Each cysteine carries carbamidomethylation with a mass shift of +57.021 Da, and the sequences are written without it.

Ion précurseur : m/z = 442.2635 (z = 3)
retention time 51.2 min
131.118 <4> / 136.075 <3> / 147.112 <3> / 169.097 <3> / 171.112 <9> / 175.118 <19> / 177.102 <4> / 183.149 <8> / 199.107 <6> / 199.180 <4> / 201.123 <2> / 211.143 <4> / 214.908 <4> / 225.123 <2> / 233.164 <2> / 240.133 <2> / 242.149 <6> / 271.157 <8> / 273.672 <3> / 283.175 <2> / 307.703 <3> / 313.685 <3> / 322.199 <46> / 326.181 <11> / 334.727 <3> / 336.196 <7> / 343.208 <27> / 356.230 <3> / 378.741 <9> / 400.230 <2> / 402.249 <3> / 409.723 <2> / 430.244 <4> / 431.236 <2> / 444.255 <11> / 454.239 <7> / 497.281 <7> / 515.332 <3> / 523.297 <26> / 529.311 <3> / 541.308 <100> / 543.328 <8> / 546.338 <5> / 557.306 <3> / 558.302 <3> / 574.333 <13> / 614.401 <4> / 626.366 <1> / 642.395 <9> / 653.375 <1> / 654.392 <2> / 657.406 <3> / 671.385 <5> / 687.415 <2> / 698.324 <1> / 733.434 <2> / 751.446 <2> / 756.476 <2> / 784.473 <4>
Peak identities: 175.118 -> y1 +R; 343.208 -> y3 +PA; 444.255 -> y4 +T; 541.308 -> y5 +P; 271.157 -> y5++; 654.392 -> y6 +L; 751.446 -> y7 +P; 242.149 -> b2 +LQ; 574.333 -> b5 +KGF; 671.385 -> b6 +P; 336.196 -> b6++; 784.473 -> b7 +L; 326.181 -> y3-NH3; 523.297 -> y5-H2O; 733.434 -> y7-H2O; 225.123 -> b2-NH3; 557.306 -> b5-NH3; 653.375 -> b6-H2O; 546.338 -> a5; 756.476 -> a7; 169.097 -> internal-PA; 171.112 -> internal-PT-CO; 183.149 -> internal-PL-CO; 199.107 -> internal-PT; 211.143 -> internal-PL; 430.244 -> internal-KGFP
Putative peptide: LQKGFPLPTPAR (confidence 99%)
Formula: C62H101N17O15 | Mass error: +1.8 ppm | Bond coverage: 7 of 11 | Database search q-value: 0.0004 | Neutral mass: 1323.769 Da | Order not shown by the fragments: L1-Q2, K3-F5, P10-A11

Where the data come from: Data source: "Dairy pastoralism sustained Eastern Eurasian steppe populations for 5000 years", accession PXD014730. Sample details: organism: Homo sapiens (ancient); material: dental calculus; extract: demineralized, SP3 protein extraction. Cleavage enzyme: trypsin. The peptides were measured on Q Exactive.